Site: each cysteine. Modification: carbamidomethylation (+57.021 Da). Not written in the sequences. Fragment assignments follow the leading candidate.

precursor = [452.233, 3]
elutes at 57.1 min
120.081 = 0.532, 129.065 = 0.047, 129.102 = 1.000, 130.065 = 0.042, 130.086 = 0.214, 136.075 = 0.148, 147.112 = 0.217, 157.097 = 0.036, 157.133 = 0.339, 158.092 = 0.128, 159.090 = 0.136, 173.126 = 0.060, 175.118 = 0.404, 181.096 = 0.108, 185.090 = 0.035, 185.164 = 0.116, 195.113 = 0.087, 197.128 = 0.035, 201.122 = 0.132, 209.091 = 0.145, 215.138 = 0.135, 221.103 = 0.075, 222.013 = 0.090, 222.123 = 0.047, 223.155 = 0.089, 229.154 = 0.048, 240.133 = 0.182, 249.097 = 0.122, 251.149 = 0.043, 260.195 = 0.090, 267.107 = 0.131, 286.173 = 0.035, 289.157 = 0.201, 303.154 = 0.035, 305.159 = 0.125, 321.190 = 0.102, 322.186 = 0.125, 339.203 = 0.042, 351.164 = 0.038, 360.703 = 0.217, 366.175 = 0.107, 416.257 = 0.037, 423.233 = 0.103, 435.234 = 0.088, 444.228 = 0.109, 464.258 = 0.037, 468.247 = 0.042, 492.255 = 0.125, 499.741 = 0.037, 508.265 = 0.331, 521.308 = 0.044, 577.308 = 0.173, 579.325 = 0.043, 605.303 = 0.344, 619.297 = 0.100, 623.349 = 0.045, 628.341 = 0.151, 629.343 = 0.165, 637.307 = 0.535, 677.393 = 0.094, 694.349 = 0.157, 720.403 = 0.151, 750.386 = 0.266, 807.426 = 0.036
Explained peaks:
| m/z | ion |
|---|---|
| 175.118 | y(1) |
| 322.186 | y(2) |
| 508.265 | y(3) |
| 637.307 | y(4) |
| 750.386 | y(5) |
| 444.228 | y(6) 2+ |
| 240.133 | b(2) |
| 339.203 | b(3) |
| 468.247 | b(4) |
| 605.303 | b(5) |
| 303.154 | b(5) 2+ |
| 158.092 | y(1)-NH3 |
| 305.159 | y(2)-NH3 |
| 619.297 | y(4)-H2O |
| 499.741 | y(7)-H2O 2+ |
| 222.123 | b(2)-H2O |
| 321.190 | b(3)-H2O |
| 577.308 | a(5) |
| 366.175 | int. VEH |
| 120.081 | imm(F) |
| 159.090 | imm(W) |
Likeliest peptide: (pyro)-QKVEHIEWFR
Assignment confidence: 99%
Modifications: cyclisation to pyroglutamate on the N-terminus; Chemical formula: C64H91N17O16; Theoretical neutral mass: 1353.6830 Da; Explained intensity: 42%; Cleavages seen: 8 of 9; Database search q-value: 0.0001; Protein: Small ribosomal subunit protein mS31 (Mrps31, Q61733); Location: 357-366; Protein's organism: Mus musculus; Neutral mass: 1353.677 Da

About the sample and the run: This sample is of Mus musculus origin. Recorded for this sample: material: male germ cells; fraction: fraction 3. The digestion used trypsin. For these measurements the instrument was Q Exactive HF and fragmentation was done by HCD.